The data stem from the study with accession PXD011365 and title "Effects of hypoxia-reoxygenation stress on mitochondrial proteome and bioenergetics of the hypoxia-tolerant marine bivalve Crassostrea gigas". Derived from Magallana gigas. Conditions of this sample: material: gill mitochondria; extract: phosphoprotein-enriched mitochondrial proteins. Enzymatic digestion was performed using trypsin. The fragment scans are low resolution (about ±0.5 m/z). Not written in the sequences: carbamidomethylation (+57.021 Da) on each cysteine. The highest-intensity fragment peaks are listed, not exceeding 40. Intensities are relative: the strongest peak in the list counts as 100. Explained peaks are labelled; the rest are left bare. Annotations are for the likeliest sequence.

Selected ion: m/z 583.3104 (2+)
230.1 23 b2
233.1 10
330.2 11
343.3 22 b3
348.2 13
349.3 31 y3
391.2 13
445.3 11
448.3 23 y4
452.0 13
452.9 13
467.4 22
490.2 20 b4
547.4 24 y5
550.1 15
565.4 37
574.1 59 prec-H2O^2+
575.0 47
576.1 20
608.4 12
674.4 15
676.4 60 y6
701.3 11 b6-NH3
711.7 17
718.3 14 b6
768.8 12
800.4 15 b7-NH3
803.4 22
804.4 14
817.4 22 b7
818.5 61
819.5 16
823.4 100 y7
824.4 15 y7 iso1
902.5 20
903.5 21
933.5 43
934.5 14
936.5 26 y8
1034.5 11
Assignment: DNLFEVVTTK
How sure: 0.99
Mods: none
Formula: C52H84N12O18
Calculated mass: 1164.6027 Da
Intensity explained: 48%
Backbone bonds with an ion: 6 of 9
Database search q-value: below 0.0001
Precursor neutral mass: 1164.606 Da